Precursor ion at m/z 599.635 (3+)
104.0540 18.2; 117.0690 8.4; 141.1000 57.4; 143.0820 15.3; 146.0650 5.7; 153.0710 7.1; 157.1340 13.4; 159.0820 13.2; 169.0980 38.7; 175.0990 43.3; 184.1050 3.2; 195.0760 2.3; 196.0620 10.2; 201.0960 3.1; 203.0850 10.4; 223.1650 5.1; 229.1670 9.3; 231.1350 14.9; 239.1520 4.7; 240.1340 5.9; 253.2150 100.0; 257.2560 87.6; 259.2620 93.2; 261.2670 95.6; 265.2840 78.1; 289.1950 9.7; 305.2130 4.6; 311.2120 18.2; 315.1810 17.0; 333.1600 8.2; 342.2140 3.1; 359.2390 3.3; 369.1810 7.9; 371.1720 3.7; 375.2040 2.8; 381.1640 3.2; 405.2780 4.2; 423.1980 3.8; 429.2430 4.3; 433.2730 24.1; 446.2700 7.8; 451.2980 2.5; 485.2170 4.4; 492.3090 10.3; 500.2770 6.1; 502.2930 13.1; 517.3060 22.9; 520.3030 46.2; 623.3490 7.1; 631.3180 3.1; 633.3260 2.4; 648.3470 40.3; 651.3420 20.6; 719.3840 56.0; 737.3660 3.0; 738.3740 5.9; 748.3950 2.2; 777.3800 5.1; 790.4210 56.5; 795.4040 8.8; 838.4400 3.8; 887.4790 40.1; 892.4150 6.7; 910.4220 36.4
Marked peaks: 359.2390 y3; 446.2700 y4; 517.3060 y5; 648.3470 y6; 719.3840 y7; 790.4210 y8; 887.4790 y9; 433.2730 b1; 520.3030 b2; 651.3420 b3; 738.3740 b4; 910.4220 b6; 342.2140 y3-17; 429.2430 y4-17; 500.2770 y5-17; 631.3180 y6-17; 502.2930 b2-18; 633.3260 b3-18; 777.3800 b5-18; 892.4150 b6-18; 405.2780 a1; 492.3090 a2; 623.3490 a3; 240.1340 PAA internal; 371.1720 PAAM internal; 104.0540 imm M; 305.2130 intact tag
First choice: [+304.2071]-QSMSGDPAAMASALR
Posterior probability: 99%
Mods: a TMTpro tag on the N-terminus
Chemical formula: C67[13C]7H126N20[15N]2O25S2
Intensity explained: 36%
Bonds covered: 11 of 14
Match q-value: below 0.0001
Protein match: Mannose-6-phosphate isomerase (Mpi, G3I837)
Residues: 181-195
Precursor neutral mass: 1795.883 Da
Residues whose order the peaks leave open: G5-D6, A13-R15

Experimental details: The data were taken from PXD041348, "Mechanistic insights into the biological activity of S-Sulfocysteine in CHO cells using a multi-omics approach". Sample origin: Cricetulus griseus. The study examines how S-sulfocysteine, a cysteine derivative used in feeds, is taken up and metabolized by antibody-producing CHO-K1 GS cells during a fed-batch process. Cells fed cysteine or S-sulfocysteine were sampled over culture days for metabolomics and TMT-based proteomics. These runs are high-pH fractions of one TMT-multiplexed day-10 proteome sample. The sample: run type: fraction series; strain: CHO-K1 GS; material: cells; extract: tryptic peptides, high pH reversed-phase fraction; fraction: fraction 3. The protease used was trypsin. Acquisition instrument: timsTOF Pro.